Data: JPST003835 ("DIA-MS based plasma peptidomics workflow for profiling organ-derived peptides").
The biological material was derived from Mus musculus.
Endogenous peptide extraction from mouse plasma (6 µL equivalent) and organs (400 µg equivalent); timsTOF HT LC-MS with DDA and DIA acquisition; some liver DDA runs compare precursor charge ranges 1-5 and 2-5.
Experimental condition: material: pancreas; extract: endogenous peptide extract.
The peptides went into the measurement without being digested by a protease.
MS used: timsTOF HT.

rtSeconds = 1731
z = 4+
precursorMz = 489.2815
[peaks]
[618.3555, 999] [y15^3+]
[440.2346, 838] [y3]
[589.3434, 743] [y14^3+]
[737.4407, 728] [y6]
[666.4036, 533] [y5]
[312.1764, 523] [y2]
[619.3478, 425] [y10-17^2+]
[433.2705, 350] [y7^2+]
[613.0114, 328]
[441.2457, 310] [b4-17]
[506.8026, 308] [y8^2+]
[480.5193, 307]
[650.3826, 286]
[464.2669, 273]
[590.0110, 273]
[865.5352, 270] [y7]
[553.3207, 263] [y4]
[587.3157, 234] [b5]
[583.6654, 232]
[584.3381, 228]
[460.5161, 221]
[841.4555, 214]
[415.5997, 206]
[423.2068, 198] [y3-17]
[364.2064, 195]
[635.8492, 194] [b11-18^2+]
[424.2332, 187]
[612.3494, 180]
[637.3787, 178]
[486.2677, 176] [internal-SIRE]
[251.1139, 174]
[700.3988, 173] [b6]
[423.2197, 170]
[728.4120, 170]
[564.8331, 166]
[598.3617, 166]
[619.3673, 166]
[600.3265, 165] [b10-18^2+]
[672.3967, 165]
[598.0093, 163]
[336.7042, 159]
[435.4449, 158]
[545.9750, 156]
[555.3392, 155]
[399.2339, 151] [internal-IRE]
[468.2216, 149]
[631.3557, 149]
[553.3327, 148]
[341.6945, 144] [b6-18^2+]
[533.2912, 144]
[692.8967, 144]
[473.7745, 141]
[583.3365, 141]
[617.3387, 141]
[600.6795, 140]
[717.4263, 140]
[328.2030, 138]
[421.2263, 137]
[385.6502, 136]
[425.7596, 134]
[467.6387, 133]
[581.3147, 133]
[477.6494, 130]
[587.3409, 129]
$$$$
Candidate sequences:
#1 TSIRELQNFKALLQHR [secure]
Elemental formula: C86H144N28O24 | Mass error: +3.1 ppm | Cleavages seen: 11 of 15 | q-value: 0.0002 | Organism: Mus musculus | Neutral mass: 1953.097 Da | Order not fixed by the main ion series: I3-E5, Q7-N8, H15-R16